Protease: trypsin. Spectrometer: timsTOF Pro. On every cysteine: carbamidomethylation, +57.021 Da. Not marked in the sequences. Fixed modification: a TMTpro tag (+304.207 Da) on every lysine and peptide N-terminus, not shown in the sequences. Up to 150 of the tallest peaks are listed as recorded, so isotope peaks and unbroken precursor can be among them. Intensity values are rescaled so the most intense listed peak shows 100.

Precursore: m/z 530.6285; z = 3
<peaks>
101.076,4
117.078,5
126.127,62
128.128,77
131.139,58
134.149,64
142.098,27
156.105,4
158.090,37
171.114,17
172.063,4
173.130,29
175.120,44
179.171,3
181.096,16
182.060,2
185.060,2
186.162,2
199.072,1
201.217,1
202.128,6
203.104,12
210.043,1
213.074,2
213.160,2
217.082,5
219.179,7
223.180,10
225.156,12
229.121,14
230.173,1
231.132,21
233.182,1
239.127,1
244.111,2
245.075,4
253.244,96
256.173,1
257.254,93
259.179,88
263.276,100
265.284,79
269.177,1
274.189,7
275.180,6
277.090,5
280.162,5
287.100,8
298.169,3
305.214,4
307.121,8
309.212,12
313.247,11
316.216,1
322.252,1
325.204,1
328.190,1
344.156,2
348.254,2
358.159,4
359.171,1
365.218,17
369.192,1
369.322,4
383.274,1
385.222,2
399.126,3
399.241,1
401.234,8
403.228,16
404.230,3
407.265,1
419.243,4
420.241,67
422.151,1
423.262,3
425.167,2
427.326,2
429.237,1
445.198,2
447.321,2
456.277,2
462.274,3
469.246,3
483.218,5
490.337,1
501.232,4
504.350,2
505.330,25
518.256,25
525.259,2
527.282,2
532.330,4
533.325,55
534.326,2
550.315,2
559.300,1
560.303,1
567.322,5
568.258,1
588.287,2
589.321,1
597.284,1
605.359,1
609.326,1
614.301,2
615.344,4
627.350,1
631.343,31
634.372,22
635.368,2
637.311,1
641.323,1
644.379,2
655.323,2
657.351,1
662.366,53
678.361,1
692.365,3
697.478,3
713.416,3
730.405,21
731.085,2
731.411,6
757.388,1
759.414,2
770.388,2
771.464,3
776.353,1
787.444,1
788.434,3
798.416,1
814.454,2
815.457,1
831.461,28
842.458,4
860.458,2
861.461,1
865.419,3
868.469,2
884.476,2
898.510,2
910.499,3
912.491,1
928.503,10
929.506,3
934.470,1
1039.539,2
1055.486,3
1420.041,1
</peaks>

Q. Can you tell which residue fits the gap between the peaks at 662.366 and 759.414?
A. Measured gap 97.048 versus residue mass 97.053: a match to proline (P).

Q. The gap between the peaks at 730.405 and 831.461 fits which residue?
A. A gap of 101.056 fits threonine (T), residue mass 101.048.

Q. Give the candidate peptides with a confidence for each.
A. {"DLEPTVIDEVR": 0.99}

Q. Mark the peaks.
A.
  128.128 reporter ion
  420.241 b1
  134.149 reporter ion
  126.127 reporter ion
  131.139 reporter ion
  533.325 b2
  662.366 b3
  175.120 y1
  158.090 y1-NH3
  631.343 y5
  831.461 y7
  505.330 a2
  518.256 y4
  634.372 a3
  730.405 y6
  403.228 y3
  928.503 y8
  274.189 y2
  731.411 y6 isotope
  305.214 cleaved tag
  358.159 internal IDE
  501.232 y4-NH3
  842.458 b5-H2O
  404.230 y3 isotope
  910.499 y8-H2O
  929.506 y8 isotope
  1039.539 y9-H2O
  860.458 b5
  534.326 b2 isotope
  385.222 y3-H2O
  759.414 b4
  861.461 b5 isotope
  429.237 internal TVID

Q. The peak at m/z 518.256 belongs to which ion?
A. The identity of the m/z 518.256 peak is y4: the last 4 residues (DEVR), charge 1+.